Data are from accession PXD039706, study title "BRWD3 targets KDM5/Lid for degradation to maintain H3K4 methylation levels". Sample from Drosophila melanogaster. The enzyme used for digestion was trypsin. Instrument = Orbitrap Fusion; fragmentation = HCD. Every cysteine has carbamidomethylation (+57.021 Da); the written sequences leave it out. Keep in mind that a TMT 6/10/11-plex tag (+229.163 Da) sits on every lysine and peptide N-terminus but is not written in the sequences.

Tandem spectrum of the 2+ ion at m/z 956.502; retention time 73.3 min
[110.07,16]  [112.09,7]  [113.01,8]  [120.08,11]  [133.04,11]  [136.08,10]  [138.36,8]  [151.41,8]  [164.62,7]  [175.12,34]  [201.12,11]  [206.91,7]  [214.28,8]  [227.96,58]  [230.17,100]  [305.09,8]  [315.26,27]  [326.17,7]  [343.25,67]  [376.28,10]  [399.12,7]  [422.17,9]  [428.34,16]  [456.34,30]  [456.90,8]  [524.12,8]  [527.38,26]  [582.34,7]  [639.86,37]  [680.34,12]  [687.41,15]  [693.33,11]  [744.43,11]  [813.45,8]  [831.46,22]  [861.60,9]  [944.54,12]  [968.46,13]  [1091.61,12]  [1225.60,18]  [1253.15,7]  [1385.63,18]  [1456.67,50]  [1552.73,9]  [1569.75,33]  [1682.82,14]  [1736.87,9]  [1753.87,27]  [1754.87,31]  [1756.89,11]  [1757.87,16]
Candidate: LIACGSLFQGTCTVR (almost certain, 99%)
Modifications: only the fixed ones; Calculated mass: 1910.9909 Da; Matched intensity: 62%; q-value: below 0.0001; Protein match: Plexin A, isoform A (PlexA, Q9V491); Position in protein: 149-163; Species: Drosophila melanogaster; Observed mass: 1910.989 Da; Order taken from the database: G10-V14
Peak assignments:
mz,ion
175.12,y1
693.33,y6
968.46,y8
1225.60,y11
1385.63,y12
1456.67,y13
1569.75,y14
343.25,b1
456.34,b2
527.38,b3
687.41,b4
744.43,b5
831.46,b6
944.54,b7
1091.61,b8
1552.73,y14-NH3
813.45,b6-H2O
315.26,a1
428.34,a2
201.12,internal SL
305.09,internal CGS
112.09,Imm-R-NH3
120.08,Imm-F
133.04,Imm-C(cam)
230.17,whole tag